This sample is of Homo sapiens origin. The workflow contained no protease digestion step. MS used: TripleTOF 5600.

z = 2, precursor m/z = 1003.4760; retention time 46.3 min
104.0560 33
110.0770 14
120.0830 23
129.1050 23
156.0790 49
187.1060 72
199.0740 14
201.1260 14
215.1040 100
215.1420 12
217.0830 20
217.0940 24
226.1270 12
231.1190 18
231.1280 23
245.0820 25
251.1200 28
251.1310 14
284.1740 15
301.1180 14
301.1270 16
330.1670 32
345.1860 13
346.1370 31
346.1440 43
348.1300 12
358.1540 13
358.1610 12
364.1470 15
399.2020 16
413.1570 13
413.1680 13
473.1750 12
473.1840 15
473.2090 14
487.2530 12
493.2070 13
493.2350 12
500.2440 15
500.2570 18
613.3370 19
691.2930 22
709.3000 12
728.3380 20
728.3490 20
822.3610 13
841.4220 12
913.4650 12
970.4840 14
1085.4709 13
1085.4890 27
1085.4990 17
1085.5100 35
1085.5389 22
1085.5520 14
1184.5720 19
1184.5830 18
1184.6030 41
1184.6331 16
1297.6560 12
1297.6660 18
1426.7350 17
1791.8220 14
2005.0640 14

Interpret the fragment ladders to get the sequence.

Precursor: m/z 1003.4760; charge: 2+; neutral mass: 2004.937 Da.

Here is the y series, read from the C-terminus and starting from water plus a proton (19.018):
y1 156.0790: +137.0612 = H
y2 284.1740: +128.0950 = K
y3 399.2020: +115.0280 = D
y4 500.2440: +101.0420 = T
y5 613.3370: +113.0930 = L/I
y6 728.3490: +115.0120 = D
y8 970.4840: +242.1350 = a gap that could be E + L/I, or K + N
y9 1085.5100: +115.0260 = D
y10 1184.5830: +99.0730 = V
y11 1297.6660: +113.0830 = L/I
Whole peptide (MH+) minus the last y ion: 708.28 = a stretch of undetermined residues

Reading from the N-terminal end, the b series starts at a proton (1.007):
b2 215.1040: +214.0967 = a gap that could be D + V
b3 346.1440: +131.0400 = M
b4 493.2070: +147.0630 = F
b6 709.3000: +216.0930 = a gap that could be C + L/I, or D + T, or E + S

These steps get as far as [214.0967 Da]MF[216.0930 Da]LVD[242.1350 Da]DLTDKH, leaving the gaps open. Leu and Ile weigh the same, so both are written L.

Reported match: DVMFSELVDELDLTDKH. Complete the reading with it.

214.0967: DV, 214.095 by calculation
216.0930: SE, 216.075 by calculation
242.1350: EL, 242.127 by calculation
The whole peptide comes to 2004.935 Da, against 2004.937 measured.

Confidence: 99%
Peak assignments: imm F at 120.0830, y1 at 156.0790, a2 at 187.1060, b2 at 215.1040, y2 at 284.1740, int. SEL at 330.1670, b3 at 346.1440, int. DEL at 358.1610, y3 at 399.2020, b4 at 493.2070, y4 at 500.2440, y5 at 613.3370, b6 at 709.3000, y6 at 728.3490, b7 at 822.3610, y8 at 970.4840, y9 at 1085.5100, y10 at 1184.5830, y11 at 1297.6660, y15 at 1791.8220